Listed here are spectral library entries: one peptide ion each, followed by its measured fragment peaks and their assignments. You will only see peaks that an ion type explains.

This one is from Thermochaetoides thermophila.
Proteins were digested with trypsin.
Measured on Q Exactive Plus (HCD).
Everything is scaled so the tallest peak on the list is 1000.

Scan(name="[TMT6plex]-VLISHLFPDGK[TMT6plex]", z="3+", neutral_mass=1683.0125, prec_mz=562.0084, Mz=[110.071, 120.080, 185.091, 213.087, 230.170, 251.149, 301.243, 323.191, 329.238, 376.276, 381.246, 390.251, 396.725, 433.296, 442.322, 446.793, 520.329, 527.412, 548.323, 555.405, 565.309, 614.443, 624.427, 627.365, 642.437, 645.375, 751.503, 761.486, 774.432, 779.496, 792.444, 892.579, 905.528, 1039.646], I=[418, 72, 12, 16, 95, 10, 11, 177, 32, 60, 210, 608, 44, 377, 65, 190, 31, 10, 182, 142, 31, 15, 166, 16, 632, 1000, 57, 52, 11, 220, 302, 47, 39, 13], label=["Imm-H", "Imm-F", "internal PD-CO", "internal PD", "intact tag", "internal HL", "a1+", "y4++", "b1+", "y1+", "b5-H2O++", "b5++", "y5++", "y2+", "b2+", "b6++", "b7++", "a3+", "y3+", "b3+", "y8++", "a4+", "b4-H2O+", "y4-H2O+", "b4+", "y4+", "a5+", "b5-H2O+", "y5-H2O+", "b5+", "y5+", "b6+", "y6+", "b7+"])
Reliability: confident, 99%

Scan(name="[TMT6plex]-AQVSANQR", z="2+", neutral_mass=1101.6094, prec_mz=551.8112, Mz=[101.070, 112.086, 158.091, 175.118, 230.169, 243.107, 273.118, 273.212, 286.150, 301.206, 303.176, 400.191, 401.269, 417.220, 429.265, 488.256, 500.338, 511.303, 528.333, 542.805, 543.300, 558.260, 575.288, 597.356, 615.364, 658.407, 668.388, 674.355, 686.402, 772.447, 784.407, 785.388, 800.445, 802.415, 900.502, 911.475, 928.501], I=[57, 147, 159, 804, 1000, 75, 51, 337, 211, 614, 149, 178, 133, 79, 704, 141, 173, 45, 696, 387, 524, 85, 411, 97, 879, 146, 176, 363, 761, 132, 90, 100, 853, 804, 108, 84, 379], label=["Imm-Q", "Imm-R-NH3", "y1-NH3+", "y1+", "intact tag", "internal NQ", "internal SAN", "a1+", "y2-NH3+", "b1+", "y2+", "y3-NH3+", "a2+", "y3+", "b2+", "y4+", "a3+", "b3-NH3+", "b3+", "prec-H2O++", "prec-NH3++", "y5-NH3+", "y5+", "b4-H2O+", "b4+", "a5+", "b5-H2O+", "y6+", "b5+", "a6+", "y7-H2O+", "y7-NH3+", "b6+", "y7+", "a7+", "b7-NH3+", "b7+"])
Reliability: confident, 99%

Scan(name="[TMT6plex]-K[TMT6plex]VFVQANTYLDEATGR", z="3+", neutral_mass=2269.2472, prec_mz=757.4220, Mz=[120.080, 136.075, 158.092, 175.119, 215.113, 230.170, 232.140, 294.217, 316.160, 333.187, 343.751, 404.224, 413.215, 417.285, 466.819, 515.258, 530.848, 533.267, 566.367, 587.427, 623.388, 648.294, 664.907, 673.913, 686.495, 746.444, 746.939, 751.417, 751.748, 755.445, 761.377, 811.986, 833.564, 860.987, 869.500, 924.440, 932.633, 934.023, 1025.489, 1060.691, 1122.501, 1131.725, 1139.529, 1193.543, 1210.567, 1321.606, 1338.626, 1437.692], I=[81, 81, 53, 144, 40, 267, 42, 115, 55, 34, 163, 198, 72, 632, 414, 38, 950, 567, 454, 87, 648, 308, 213, 457, 85, 83, 86, 288, 1000, 178, 379, 86, 138, 119, 279, 386, 138, 93, 266, 112, 57, 70, 342, 36, 359, 81, 206, 56], label=["Imm-F", "Imm-Y", "y1-NH3+", "y1+", "y2-NH3+", "intact tag", "y2+", "b1++", "y3-NH3+", "y3+", "b2++", "y4+", "internal VQAN", "b3++", "b4++", "y5-H2O+", "b5++", "y5+", "b6++", "b1+", "b7++", "y6+", "b8-H2O++", "b8++", "b2+", "b9-H2O++", "b9-H2O++ iso1", "prec-H2O+++", "prec-NH3+++", "b9++", "y7+", "b10++", "b3+", "b11-NH3++", "b11++", "y8+", "b4+", "b12++", "y9+", "b5+", "y10-NH3+", "b6+", "y10+", "y11-NH3+", "y11+", "y12-NH3+", "y12+", "y13+"])
Reliability: confident, 99%

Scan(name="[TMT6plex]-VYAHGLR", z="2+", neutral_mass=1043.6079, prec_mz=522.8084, Mz=[110.071, 112.086, 136.075, 158.092, 175.118, 230.170, 271.177, 301.243, 328.197, 329.238, 350.701, 379.212, 435.755, 465.256, 482.282, 492.300, 513.805, 514.298, 553.319, 563.338, 672.402, 700.399, 716.383, 757.415, 842.504, 870.507], I=[477, 81, 148, 154, 953, 1000, 73, 257, 87, 277, 229, 626, 102, 91, 89, 222, 189, 411, 131, 483, 137, 268, 649, 428, 186, 230], label=["Imm-H", "Imm-R-NH3", "Imm-Y", "y1-NH3+", "y1+", "intact tag", "y2-NH3+", "a1+", "y3-NH3+", "b1+", "b4++", "b5++", "b6++", "y4-NH3+", "y4+", "b2+", "prec-H2O++", "prec-NH3++", "y5+", "b3+", "a4+", "b4+", "y6+", "b5+", "a6+", "b6+"])
Reliability: confident, 99%

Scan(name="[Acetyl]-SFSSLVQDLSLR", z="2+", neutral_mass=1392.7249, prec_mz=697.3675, Mz=[120.080, 158.092, 173.128, 175.118, 201.123, 207.112, 217.096, 228.134, 235.107, 244.092, 259.107, 270.143, 271.175, 277.117, 288.154, 288.202, 336.154, 343.160, 346.138, 357.176, 358.208, 364.149, 375.234, 433.170, 451.181, 456.243, 488.318, 546.254, 564.264, 586.321, 603.344, 713.395, 714.377, 731.403, 812.455, 813.446, 830.471, 926.536, 943.556, 1012.576, 1030.586, 1099.609, 1100.597, 1117.618], I=[666, 24, 36, 176, 34, 32, 77, 22, 29, 21, 411, 51, 19, 164, 26, 70, 27, 25, 240, 18, 27, 75, 187, 295, 33, 19, 308, 165, 32, 17, 230, 49, 113, 724, 14, 38, 1000, 16, 397, 34, 450, 29, 29, 266], label=["Imm-F", "y1-NH3+", "internal SL-CO", "y1+", "internal SL", "internal FS-CO", "internal FS-H2O", "internal VQ", "internal FS", "internal QD", "b2-H2O+", "internal SSL-H2O", "y2-NH3+", "b2+", "internal SSL", "y2+", "a3+", "internal VQD", "b3-H2O+", "internal QDL", "y3-NH3+", "b3+", "y3+", "b4-H2O+", "b4+", "internal LVQD", "y4+", "b5-H2O+", "b5+", "y5-NH3+", "y5+", "y6-H2O+", "y6-NH3+", "y6+", "y7-H2O+", "y7-NH3+", "y7+", "y8-NH3+", "y8+", "y9-H2O+", "y9+", "y10-H2O+", "y10-NH3+", "y10+"])
Reliability: confident, 99%

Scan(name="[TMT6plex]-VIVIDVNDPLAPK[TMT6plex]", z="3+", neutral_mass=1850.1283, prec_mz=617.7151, Mz=[183.149, 187.107, 211.144, 214.118, 215.102, 229.118, 230.077, 230.169, 237.167, 272.686, 282.180, 301.243, 326.169, 329.144, 329.237, 376.274, 377.754, 397.205, 442.321, 444.171, 473.327, 513.394, 526.355, 541.390, 544.364, 654.474, 657.449, 754.501, 769.500, 868.568, 954.616, 982.611, 1079.628, 1080.613, 1097.638], I=[132, 31, 109, 14, 28, 33, 40, 80, 76, 12, 82, 15, 26, 40, 60, 175, 50, 12, 111, 32, 1000, 12, 14, 275, 285, 193, 81, 179, 542, 136, 11, 69, 20, 60, 384], label=["internal PL-CO", "internal DV-CO", "internal PL", "internal VN", "internal DV", "internal ID", "internal ND", "intact tag", "y2++", "y3++", "internal PLA", "a1+", "internal DPL", "internal DVN", "b1+", "y1+", "y5++", "internal DPLA", "b2+", "internal DVND", "y2+", "a3+", "y3-H2O+", "b3+", "y3+", "b4+", "y4+", "y5+", "b5+", "b6+", "a7+", "b7+", "b8-H2O+", "b8-NH3+", "b8+"])
Reliability: confident, 99%